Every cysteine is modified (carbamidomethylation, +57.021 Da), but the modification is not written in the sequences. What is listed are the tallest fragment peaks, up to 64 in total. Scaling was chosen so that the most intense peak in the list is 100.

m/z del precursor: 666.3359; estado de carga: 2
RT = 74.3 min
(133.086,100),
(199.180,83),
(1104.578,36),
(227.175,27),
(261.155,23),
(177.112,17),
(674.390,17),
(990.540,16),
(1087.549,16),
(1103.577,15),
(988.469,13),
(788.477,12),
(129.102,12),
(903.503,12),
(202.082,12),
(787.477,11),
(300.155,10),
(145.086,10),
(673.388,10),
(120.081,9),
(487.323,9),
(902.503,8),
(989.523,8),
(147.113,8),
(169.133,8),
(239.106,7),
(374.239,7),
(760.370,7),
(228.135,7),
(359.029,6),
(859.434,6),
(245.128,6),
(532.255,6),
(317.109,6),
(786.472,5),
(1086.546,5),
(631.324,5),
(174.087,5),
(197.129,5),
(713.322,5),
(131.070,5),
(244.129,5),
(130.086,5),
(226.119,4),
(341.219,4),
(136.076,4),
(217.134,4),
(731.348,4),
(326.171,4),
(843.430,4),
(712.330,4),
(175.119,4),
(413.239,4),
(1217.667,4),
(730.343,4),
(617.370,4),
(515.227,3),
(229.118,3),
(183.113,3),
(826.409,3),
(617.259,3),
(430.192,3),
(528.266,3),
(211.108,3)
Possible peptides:
1. FPVEVEVPMER	90%
Modified residues: none; Elemental formula: C60H94N14O18S; Share of listed intensity explained: 12%; Backbone bonds with an ion: 7 of 10; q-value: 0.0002; Taxon: Homo sapiens; Measured neutral mass: 1330.657 Da; Order not shown by the fragments: F1-P2, P8-E10
Fragment matches:
| m/z | ion |
|---|---|
| 120.081 | immonium F |
| 175.119 | y1 |
| 217.134 | a2 |
| 245.128 | b2 |
| 515.227 | y4-NH3 |
| 532.255 | y4 |
| 631.324 | y5 |
| 760.370 | y6 |
| 859.434 | y7 |
| 988.469 | y8 |
| 1087.549 | y9 |

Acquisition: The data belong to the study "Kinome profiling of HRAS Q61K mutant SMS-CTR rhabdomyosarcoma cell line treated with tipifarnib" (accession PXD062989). Sampled organism(s): Homo sapiens. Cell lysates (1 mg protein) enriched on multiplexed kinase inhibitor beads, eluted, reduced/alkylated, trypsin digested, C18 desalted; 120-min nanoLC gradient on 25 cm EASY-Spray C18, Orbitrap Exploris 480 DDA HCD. Conditions of this sample: strain: SMS-CTR; material: rhabdomyosarcoma cell line; genotype: HRAS Q61K mutant; extract: multiplexed kinase inhibitor bead enrichment. Enzyme used for proteolysis: trypsin. Fragmented by HCD.